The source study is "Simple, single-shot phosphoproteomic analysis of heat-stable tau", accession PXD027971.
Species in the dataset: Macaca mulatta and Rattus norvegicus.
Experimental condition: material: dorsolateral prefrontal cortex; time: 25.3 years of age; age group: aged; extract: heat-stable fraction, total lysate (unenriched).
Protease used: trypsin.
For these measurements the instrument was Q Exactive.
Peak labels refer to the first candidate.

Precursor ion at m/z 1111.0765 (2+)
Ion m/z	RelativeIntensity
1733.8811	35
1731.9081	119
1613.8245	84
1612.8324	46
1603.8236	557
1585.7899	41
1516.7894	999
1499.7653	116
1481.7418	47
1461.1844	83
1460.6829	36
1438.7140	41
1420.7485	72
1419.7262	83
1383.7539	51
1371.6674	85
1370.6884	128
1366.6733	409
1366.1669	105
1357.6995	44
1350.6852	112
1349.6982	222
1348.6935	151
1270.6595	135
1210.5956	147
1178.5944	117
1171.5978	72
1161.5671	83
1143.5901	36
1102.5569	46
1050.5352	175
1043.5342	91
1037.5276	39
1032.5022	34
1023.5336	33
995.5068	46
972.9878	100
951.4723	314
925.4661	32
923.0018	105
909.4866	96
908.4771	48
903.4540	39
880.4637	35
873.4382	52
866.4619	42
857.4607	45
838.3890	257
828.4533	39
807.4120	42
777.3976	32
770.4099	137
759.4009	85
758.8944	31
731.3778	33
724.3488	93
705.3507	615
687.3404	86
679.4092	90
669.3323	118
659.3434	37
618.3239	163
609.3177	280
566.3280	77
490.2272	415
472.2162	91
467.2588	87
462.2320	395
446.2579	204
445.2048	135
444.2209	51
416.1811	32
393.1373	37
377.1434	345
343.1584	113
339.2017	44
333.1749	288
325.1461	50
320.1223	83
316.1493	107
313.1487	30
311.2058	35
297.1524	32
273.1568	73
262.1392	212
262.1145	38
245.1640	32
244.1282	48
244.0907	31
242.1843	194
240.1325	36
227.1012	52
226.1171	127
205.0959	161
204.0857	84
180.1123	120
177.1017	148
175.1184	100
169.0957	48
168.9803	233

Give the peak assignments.
169.0957  internal-PA
177.1017  a2
205.0959  b2
226.1171  internal-PAG
242.1843  internal-LK
244.1282  y2-H2O
262.1145  b3
262.1392  y2
313.1487  internal-SPAG
316.1493  y3-NH3
320.1223  internal-FGD
333.1749  y3
339.2017  internal-PAGL
343.1584  internal-LND
377.1434  b4
393.1373  internal-NDY
446.2579  y4
462.2320  a5
467.2588  internal-PAGLQ
472.2162  b5-H2O
490.2272  b5
566.3280  internal-PAGLQV
609.3177  y5
618.3239  b6
687.3404  b7-H2O
705.3507  b7
724.3488  y6
758.8944  y14^2
838.3890  y7
857.4607  y16-H2O^2
866.4619  y16^2
873.4382  b9
923.0018  y17^2
951.4723  y8
1043.5342  b11
1050.5352  y9
1102.5569  prec-NH3^2
1161.5671  y10-NH3
1171.5978  b12
1178.5944  y10
1270.6595  b13
1348.6935  y12
1349.6982  y12 13C
1383.7539  b14
1419.7262  y13
1499.7653  y14-NH3
1516.7894  y14
1585.7899  y15-H2O
1603.8236  y15
1612.8324  b16
1613.8245  b16 13C
1731.9081  y16

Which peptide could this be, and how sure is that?
GFGDLKSPAGLQVLNDYLADK
Assignment confidence: near certain, 99%

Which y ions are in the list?
y2, y3, y4, y5, y6, y7, y8, y9, y10, y12, y13, y14, y15, y16 and y17.

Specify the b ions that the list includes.
b2, b3, b4, b5, b6, b7, b9, b11, b12, b13, b14 and b16.

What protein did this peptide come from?
Elongation factor 1-beta (EEF1B2, I0FGN5, Macaca mulatta), residues 2 to 22; the same sequence is also encoded elsewhere (other genes: 1).